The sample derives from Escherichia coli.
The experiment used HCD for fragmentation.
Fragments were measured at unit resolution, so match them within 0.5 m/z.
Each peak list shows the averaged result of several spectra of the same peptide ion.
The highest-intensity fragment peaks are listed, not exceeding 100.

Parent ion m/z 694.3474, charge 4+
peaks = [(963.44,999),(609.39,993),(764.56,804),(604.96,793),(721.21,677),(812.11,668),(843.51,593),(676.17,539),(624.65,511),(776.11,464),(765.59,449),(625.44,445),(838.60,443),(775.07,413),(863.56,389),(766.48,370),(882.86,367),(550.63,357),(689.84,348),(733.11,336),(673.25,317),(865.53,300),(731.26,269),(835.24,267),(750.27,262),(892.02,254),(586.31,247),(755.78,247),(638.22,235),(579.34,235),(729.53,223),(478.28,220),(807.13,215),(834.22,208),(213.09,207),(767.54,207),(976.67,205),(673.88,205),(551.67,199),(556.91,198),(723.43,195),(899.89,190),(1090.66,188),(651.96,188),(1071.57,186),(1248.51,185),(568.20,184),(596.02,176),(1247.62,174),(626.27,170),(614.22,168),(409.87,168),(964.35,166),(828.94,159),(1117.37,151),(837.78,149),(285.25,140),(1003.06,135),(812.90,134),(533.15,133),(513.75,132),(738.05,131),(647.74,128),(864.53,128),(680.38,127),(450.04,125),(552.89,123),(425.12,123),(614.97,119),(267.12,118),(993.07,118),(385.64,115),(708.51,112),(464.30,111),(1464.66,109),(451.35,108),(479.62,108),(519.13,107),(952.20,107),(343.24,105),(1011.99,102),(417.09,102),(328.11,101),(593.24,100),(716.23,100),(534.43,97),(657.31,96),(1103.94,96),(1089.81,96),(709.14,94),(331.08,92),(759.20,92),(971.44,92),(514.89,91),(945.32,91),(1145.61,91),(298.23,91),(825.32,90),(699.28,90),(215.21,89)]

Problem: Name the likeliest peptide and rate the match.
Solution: LGGLHSAQVLLHSVDFHEIEEC[Carbamidomethyl]QR
Assignment confidence: 99%

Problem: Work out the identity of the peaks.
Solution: 285.25 -> y(2)-H2O, 478.28 -> b(5), 604.96 -> b(17)(3+) or b(12)-H2O(2+), 614.22 -> b(12)(2+), 624.65 -> y(9)(2+), 638.22 -> y(15)(3+), 689.84 -> prec-H2O(4+), 721.21 -> y(5), 764.56 -> b(15)(2+) or b(8), 775.07 -> y(12)(2+), 812.11 -> y(20)(3+), 843.51 -> y(13)(2+), 863.56 -> b(9), 864.53 -> b(9) isotope, 899.89 -> y(14)(2+), 963.44 -> y(7), 964.35 -> y(7) isotope, 971.44 -> b(18)(2+), 976.67 -> b(10), 1089.81 -> b(11), 1247.62 -> y(9)

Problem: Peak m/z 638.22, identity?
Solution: Assignment for m/z 638.22: y(15)(3+), i.e. the last 15 residues (LLHSVDFHEIEECQR), charge 3+.

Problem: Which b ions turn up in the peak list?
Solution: b5, b9, b10, b11, b12 and b18.

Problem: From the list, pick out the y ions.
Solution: y5, y7, y9, y12, y13, y14, y15 and y20.

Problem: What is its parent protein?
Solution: Broad specificity amino-acid racemase YgeA (ygeA, P03813), residues 30 to 53.